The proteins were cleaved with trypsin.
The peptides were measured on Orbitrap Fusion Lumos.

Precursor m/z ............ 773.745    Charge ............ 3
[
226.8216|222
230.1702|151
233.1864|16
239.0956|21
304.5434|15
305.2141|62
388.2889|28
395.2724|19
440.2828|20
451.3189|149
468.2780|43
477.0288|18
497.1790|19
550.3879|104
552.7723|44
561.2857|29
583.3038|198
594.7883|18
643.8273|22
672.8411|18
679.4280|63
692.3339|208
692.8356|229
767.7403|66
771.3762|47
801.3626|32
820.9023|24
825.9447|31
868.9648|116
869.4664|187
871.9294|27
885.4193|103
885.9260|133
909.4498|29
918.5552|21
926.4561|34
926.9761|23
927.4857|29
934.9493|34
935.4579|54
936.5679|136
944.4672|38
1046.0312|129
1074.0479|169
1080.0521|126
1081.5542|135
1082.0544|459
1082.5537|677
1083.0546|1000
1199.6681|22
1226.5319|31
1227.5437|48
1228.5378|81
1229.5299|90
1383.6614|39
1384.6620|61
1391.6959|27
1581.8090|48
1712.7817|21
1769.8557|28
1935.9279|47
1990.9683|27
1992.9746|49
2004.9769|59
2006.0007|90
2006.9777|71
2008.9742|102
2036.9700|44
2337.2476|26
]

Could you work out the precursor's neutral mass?
The calculation (m/z − 1.00728) × 3 returns 2318.213 Da.

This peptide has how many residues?
Residue count: 15.

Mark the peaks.
692.8356: b(9)++ 13C
692.3339: b(9)++
583.3038: b(2)
869.4664: y(13)++ 13C
451.3189: y(1)
936.5679: y(6)
885.9260: b(13)++ 13C
868.9648: y(13)++
550.3879: y(2)
885.4193: b(13)++
767.7403: precursor-H2O+++
679.4280: y(3)
305.2141: cleaved tag
1384.6620: b(9) 13C
935.4579: b(14)++ 13C
771.3762: b(4)
552.7723: b(7)-NH3++
468.2780: b(1)
1383.6614: b(9)
934.9493: b(14)++
561.2857: b(7)++
820.9023: b(12)++
918.5552: y(6)-H2O

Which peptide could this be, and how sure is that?
* [+304.2071]-YDSTHGRFDGTVEVK[+304.2071] | high